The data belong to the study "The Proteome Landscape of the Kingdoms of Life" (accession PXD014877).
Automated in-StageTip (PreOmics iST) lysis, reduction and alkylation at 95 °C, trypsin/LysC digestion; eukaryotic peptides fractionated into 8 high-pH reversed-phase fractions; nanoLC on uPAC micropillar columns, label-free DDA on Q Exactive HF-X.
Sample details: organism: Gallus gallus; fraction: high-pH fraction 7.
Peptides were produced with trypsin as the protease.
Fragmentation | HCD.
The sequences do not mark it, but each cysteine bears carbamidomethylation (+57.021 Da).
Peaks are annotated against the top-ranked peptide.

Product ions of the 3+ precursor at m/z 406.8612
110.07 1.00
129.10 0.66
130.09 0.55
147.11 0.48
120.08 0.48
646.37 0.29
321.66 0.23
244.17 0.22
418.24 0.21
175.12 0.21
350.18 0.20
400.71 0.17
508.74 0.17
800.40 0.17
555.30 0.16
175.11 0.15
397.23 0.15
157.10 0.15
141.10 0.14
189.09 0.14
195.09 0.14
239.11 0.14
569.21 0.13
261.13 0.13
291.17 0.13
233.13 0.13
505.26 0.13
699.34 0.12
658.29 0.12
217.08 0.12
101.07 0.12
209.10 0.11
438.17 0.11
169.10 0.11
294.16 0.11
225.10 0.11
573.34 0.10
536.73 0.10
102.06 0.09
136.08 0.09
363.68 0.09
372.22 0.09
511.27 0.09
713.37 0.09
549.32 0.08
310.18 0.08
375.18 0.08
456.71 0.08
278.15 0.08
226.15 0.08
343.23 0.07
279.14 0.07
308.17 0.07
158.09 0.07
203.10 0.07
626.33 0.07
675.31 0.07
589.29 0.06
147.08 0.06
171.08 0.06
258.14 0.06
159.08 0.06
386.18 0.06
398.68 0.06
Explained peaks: y1 175.12 | y4 418.24 | y5 555.30 | y5(2+) 278.15 | y6 626.33 | y7 713.37 | y8 800.40 | y8(2+) 400.71 | y10(2+) 508.74 | b2 203.10 | y1-NH3 158.09 | y9-NH3(2+) 456.71 | a2 175.11 | immonium E 102.06 | immonium H 110.07
Sequences that fit:
1) TTSESSAHSVGR, 99%
Elemental formula: C47H79N17O21; Calculated mass: 1217.5636 Da; Error: -1.5 ppm; Matched intensity: 28%; Bonds covered: 7 of 11; Precursor neutral mass: 1217.562 Da